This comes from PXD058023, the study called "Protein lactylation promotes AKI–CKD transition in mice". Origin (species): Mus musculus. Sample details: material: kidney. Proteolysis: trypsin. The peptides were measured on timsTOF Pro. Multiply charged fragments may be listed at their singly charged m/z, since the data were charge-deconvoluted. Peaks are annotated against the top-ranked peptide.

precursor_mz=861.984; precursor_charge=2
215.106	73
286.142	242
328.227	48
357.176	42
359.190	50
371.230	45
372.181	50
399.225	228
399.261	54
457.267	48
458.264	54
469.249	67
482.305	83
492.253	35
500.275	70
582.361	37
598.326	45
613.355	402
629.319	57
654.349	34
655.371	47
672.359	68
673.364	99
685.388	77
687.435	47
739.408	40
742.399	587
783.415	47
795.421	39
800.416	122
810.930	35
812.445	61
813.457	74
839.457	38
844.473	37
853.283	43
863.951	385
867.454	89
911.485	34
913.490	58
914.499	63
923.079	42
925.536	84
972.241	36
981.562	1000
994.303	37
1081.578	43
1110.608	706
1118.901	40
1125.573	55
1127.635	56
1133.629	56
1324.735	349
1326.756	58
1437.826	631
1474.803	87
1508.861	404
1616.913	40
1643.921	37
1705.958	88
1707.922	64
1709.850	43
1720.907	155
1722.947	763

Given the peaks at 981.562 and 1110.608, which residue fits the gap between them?
Measured gap 129.046 versus residue mass 129.043: a match to glutamate (E).

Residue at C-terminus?
K (lysine).

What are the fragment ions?
- y3 +DPK, 359.190
- y4 +V, 458.264
- y6 +DV, 672.359
- y9 +PLV, 981.562
- y10 +E, 1110.608
- y11 +K[+86.0368], 1324.735
- y12 +I, 1437.826
- y13 +A, 1508.861
- b2 +DV, 215.106
- b3 +A, 286.142
- b4 +I, 399.225
- b5 +K[+86.0368], 613.355
- b6 +E, 742.399
- b7 +P, 839.457
- y6-18, 654.349
- a4, 371.230
- internal IK[+86.0368], 328.227
- internal AIK[+86.0368], 399.261
- internal IK[+86.0368]E, 457.267

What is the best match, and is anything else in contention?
{"DVAIK[+86.0368]EPLVDVVDPK": "90%"}